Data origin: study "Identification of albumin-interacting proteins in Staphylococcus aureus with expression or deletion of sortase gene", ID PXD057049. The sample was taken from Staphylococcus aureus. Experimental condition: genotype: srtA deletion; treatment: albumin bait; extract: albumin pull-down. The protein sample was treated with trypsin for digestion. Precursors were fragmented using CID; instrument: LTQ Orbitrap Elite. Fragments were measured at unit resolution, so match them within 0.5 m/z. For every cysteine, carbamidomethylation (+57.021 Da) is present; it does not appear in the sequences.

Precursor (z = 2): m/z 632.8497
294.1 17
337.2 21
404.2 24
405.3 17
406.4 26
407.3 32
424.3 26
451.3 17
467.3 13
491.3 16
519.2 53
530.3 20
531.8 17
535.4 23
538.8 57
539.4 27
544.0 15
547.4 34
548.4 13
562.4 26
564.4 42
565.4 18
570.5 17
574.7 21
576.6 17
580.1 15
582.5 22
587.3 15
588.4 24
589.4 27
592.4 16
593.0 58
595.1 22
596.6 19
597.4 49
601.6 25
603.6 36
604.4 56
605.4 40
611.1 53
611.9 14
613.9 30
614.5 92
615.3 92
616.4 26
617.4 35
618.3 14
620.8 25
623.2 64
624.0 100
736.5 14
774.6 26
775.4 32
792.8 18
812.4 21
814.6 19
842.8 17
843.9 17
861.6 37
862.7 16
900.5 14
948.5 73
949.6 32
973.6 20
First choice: TSKSSPLIFER
Conf.: confident, 99%
Calculated mass: 1263.6823 Da; Mass error: +2.0 ppm; Matched intensity: 24%; Protein: Probable glycine dehydrogenase (decarboxylating) subunit 2 (gcvPB, P64219); Residues: 2-12; Organism: Staphylococcus aureus; Neutral mass: 1263.685 Da
Annotated peaks:
404.2,b(4)
451.3,y(3)
491.3,b(5)
564.4,y(4)
565.4,y(4) M+1
582.5,y(10)^2
588.4,b(6)
624.0,parent-H2O^2
774.6,y(6)
814.6,b(8)
861.6,y(7)
862.7,y(7) M+1
948.5,y(8)
949.6,y(8) M+1